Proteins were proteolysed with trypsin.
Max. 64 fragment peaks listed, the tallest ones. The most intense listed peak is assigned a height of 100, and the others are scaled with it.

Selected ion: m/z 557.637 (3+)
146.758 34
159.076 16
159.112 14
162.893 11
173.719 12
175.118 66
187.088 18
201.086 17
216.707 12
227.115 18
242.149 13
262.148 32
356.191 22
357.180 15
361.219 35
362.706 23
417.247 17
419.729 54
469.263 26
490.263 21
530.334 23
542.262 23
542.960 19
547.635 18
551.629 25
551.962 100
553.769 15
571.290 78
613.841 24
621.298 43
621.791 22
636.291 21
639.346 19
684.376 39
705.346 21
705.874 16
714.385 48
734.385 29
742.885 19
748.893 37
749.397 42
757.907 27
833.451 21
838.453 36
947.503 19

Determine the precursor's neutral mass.
Mass (neutral) 1669.889 Da, computed as (m/z − 1.00728) × 3.

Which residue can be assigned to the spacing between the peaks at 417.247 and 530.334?
They sit 113.087 apart, and that matches leucine or isoleucine (L/I) (residue mass 113.084).

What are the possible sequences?
SRFETLVNH[+57.0215]LIER - very likely

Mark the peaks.
175.118 = y1, 227.115 = b2-NH3, 362.706 = y5^2, 417.247 = y3, 419.729 = y6^2, 469.263 = y7^2, 530.334 = y4, 551.629 = p-H2O^3, 551.962 = p-NH3^3, 571.290 = b9^2, 621.298 = b5, 684.376 = b11^2, 705.874 = y11-NH3^2, 714.385 = y11^2, 734.385 = b6, 748.893 = b12^2, 749.397 = b12^2 M+1, 833.451 = b7, 838.453 = y6, 947.503 = b8

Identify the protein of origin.
Heat shock 70 kDa protein 10, mitochondrial (HSP70-10, Q9LDZ0), residues 352 to 364; the same sequence is also encoded elsewhere (other genes: 3).

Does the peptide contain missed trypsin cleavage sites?
1 skipped, after R2.